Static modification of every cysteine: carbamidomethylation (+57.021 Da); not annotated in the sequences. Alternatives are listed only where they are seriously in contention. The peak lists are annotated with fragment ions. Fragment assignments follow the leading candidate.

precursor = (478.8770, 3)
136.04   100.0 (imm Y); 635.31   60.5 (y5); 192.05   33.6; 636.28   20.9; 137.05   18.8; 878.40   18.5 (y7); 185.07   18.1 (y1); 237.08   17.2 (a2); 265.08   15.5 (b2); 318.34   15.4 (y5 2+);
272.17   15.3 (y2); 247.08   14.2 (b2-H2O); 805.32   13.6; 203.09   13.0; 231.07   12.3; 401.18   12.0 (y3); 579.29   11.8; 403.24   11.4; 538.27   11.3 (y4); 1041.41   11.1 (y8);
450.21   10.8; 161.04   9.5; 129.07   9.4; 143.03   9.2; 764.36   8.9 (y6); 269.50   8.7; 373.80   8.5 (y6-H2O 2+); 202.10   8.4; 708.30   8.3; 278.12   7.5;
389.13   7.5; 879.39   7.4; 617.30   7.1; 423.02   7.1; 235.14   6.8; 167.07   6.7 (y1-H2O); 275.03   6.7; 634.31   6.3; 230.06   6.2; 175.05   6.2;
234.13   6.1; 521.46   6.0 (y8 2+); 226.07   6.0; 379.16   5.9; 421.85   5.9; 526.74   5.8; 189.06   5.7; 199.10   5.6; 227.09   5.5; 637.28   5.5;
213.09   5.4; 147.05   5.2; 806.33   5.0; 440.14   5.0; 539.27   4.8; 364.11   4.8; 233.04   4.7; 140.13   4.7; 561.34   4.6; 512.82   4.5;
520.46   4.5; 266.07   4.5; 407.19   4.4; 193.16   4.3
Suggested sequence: YTEYNEPHESR(+10.01)
Estimated confidence: near certain
Alternatives: none
Modifications: a heavy SILAC label on R11; Formula: C55[13C]6H85N13[15N]4O23; Precursor mass error: +0.3 ppm; Matched intensity: 47%; Backbone bonds with an ion: 9 of 10; Order not shown by the fragments: Y1-T2

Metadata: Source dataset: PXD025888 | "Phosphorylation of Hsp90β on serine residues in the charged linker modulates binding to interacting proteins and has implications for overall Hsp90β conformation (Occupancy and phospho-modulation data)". The sample analysed here came from Homo sapiens. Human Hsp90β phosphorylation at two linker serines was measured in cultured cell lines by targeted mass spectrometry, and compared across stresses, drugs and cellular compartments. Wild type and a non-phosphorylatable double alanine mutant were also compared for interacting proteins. Instrument used: Orbitrap Fusion. Low-resolution MS/MS; allow 0.5 m/z on fragment masses.